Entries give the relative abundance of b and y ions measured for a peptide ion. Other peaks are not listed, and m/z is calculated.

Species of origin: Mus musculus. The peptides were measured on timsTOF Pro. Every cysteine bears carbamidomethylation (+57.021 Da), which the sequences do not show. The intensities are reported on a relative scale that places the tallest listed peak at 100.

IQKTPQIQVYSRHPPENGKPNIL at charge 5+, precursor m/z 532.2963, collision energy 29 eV
348.706;87 b6 2+
456.282;34 y4
471.293;50 b4
539.798;62 y10 2+
584.377;57 y5
600.343;44 b10 2+
608.328;65 y11 2+
641.398;66 y6
696.404;38 b6
721.909;100 b12 2+
755.441;20 y7
811.426;71 y14 2+
860.960;50 y15 2+
884.484;27 y8
924.989;71 y16 2+
981.531;55 y17 2+
981.536;60 y9
1037.545;56 b18 2+

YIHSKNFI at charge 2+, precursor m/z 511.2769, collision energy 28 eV
414.214;63 b3
501.246;6 b4
521.308;7 y4
608.340;31 y5
629.341;47 b5
743.383;48 b6
745.399;100 y6
858.483;55 y7
890.452;23 b7

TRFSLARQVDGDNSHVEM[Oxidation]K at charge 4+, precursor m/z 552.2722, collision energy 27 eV
330.163;100 y5 2+
373.679;47 y6 2+
416.743;46 b7 2+
423.191;42 y3
430.700;47 y7 2+
516.724;65 y9 2+
522.259;40 y4
574.238;65 y10 2+
587.820;76 b10 2+
605.341;14 b5
623.772;20 y11 2+
659.318;25 y5
673.844;53 b12 2+
676.378;38 b6
687.801;58 y12 2+
730.866;62 b13 2+
746.350;19 y6
774.382;37 b14 2+
842.911;28 b15 2+
892.445;32 b16 2+